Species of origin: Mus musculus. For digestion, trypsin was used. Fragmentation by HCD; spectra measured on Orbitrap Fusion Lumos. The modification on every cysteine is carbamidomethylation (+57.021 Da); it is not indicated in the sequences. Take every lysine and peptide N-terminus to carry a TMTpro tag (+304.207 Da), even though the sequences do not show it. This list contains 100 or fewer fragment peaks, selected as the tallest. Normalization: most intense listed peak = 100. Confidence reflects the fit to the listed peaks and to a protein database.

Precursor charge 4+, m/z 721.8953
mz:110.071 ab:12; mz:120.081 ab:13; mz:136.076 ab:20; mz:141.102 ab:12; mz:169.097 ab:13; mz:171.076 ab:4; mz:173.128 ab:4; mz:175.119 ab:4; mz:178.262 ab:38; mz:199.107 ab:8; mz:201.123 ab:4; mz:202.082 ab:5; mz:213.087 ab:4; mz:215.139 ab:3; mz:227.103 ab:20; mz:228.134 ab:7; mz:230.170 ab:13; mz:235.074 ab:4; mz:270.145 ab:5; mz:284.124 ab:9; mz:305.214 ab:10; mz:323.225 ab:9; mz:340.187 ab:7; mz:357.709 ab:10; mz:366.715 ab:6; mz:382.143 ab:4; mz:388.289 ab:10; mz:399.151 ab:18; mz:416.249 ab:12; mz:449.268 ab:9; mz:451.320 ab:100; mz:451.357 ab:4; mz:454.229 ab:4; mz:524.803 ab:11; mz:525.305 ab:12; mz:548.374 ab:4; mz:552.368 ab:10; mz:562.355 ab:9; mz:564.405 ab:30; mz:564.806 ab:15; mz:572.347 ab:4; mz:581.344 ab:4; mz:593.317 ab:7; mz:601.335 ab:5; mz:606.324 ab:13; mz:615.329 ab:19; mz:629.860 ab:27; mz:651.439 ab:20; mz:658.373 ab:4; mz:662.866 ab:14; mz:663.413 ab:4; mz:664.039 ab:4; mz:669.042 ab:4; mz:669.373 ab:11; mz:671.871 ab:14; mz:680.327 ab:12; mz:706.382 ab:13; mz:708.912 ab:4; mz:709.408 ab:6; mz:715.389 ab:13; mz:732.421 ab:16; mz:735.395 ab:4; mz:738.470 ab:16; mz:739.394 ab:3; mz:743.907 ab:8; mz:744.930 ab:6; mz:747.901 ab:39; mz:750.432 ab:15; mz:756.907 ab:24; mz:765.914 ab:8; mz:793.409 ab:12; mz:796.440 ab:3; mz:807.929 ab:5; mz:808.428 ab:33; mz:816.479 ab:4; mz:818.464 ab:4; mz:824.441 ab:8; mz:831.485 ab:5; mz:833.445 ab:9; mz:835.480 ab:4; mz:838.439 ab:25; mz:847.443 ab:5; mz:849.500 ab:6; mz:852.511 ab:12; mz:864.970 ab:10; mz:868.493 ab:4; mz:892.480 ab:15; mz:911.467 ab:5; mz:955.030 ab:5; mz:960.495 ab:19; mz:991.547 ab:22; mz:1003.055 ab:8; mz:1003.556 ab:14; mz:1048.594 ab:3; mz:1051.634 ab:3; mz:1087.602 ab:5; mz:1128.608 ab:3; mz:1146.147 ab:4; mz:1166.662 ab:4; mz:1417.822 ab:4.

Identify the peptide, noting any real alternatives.
EMDIVVHTLSTYPELNSSIK
Confidence: high
Alternative assignments: none close

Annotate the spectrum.
y1 (451.320); y2 (564.405); y3 (651.439); y4 (738.470); y5 (852.511); b3 (680.327); b4 (793.409); b5 (892.480); b6 (991.547); b7 (1128.608); b7^2 (564.806); b8^2 (615.329); b9^2 (671.871); b10^2 (715.389); b11^2 (765.914); b12^2 (847.443); b14^2 (960.495); y5-NH3 (835.480); y9-NH3^2 (669.373); b8-H2O^2 (606.324); b9-H2O^2 (662.866); b10-H2O^2 (706.382); b11-H2O^2 (756.907); b12-H2O^2 (838.439); internal-LS-CO (173.128); internal-PE-CO (199.107); internal-LS (201.123); internal-NS (202.082); internal-TL (215.139); internal-PE (227.103); internal-LN (228.134); internal-PEL (340.187); internal-PELN (454.229); immonium H (110.071); immonium Y (136.076); whole tag (305.214)